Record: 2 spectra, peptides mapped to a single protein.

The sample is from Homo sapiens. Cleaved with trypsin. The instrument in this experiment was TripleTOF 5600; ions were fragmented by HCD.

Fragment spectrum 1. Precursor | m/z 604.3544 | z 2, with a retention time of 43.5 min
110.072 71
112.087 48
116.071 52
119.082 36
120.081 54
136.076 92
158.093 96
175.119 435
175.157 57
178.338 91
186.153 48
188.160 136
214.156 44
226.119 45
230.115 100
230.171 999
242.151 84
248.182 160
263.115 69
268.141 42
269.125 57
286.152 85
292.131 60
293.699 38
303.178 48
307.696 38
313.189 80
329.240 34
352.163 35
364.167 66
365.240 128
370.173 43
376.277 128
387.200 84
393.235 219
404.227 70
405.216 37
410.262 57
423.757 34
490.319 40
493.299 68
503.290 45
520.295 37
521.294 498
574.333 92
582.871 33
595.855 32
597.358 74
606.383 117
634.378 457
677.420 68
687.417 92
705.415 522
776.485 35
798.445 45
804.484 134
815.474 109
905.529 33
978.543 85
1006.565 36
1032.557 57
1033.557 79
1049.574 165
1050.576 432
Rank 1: (tmt)-YQLAVTQR 0.99
Fragment matches: 230.171 = tag ion; 705.415 = b(4); 521.294 = b(2); 634.378 = b(3); 175.119 = y(1); 393.235 = b(1); 804.484 = b(5); 365.240 = a(1); 606.383 = a(3); 815.474 = y(7); 230.115 = internal TQ; 158.093 = y(1)-NH3; 136.076 = immonium Y; 574.333 = y(5); 687.417 = y(6); 286.152 = y(2)-NH3; 242.151 = internal QL; 387.200 = y(3)-NH3; 313.189 = internal QLA; 404.227 = y(3); 677.420 = a(4); 493.299 = a(2); 303.178 = y(2); 112.087 = immonium R-NH3; 798.445 = y(7)-NH3; 503.290 = y(4); 214.156 = internal QL-CO; 776.485 = a(5); 905.529 = b(6)

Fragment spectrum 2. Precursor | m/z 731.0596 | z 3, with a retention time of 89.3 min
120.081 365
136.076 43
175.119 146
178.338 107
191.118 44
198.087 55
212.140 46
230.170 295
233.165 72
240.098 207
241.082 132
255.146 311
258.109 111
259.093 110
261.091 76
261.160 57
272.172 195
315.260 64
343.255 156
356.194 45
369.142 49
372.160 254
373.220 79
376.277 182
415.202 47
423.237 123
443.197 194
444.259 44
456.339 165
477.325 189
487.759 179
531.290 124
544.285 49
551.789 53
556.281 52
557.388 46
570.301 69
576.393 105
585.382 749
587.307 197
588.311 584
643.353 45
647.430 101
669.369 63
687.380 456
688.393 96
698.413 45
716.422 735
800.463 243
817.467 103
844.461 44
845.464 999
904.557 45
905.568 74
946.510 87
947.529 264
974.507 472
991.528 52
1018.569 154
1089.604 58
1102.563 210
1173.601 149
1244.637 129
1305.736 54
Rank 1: (tmt)-LLEMEEQAAFLVGSATPR 0.99
Fragment matches: 845.464 = b(5); 585.382 = b(3); 716.422 = b(4); 588.311 = y(6); 974.507 = b(6); 687.380 = y(7); 120.081 = immonium F; 255.146 = y(2)-NH3; 230.170 = tag ion; 947.529 = y(9); 800.463 = y(8); 1102.563 = b(7); 240.098 = internal EQ-H2O; 272.172 = y(2); 456.339 = b(2); 343.255 = b(1); 1018.569 = y(10); 1173.601 = b(8); 175.119 = y(1); 241.082 = internal EE-H2O; 1244.637 = b(9); 531.290 = y(5); 258.109 = internal EQ; 259.093 = internal EE; 817.467 = a(5); 946.510 = a(6); 373.220 = y(3); 261.091 = internal EM; 233.165 = internal FL-CO; 570.301 = y(6)-H2O; 315.260 = a(1); 669.369 = y(7)-H2O; 1089.604 = y(11); 261.160 = internal FL; 557.388 = a(3); 356.194 = y(3)-NH3; 698.413 = b(4)-H2O; 444.259 = y(4)

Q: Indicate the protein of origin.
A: Amine oxidase [copper-containing] 3 (AOC3, Q16853).

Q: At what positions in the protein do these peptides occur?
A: LLEMEEQAAFLVGSATPR (568-585), YQLAVTQR (630-637).

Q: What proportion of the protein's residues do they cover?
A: In residues: 26 of 763, or 3%.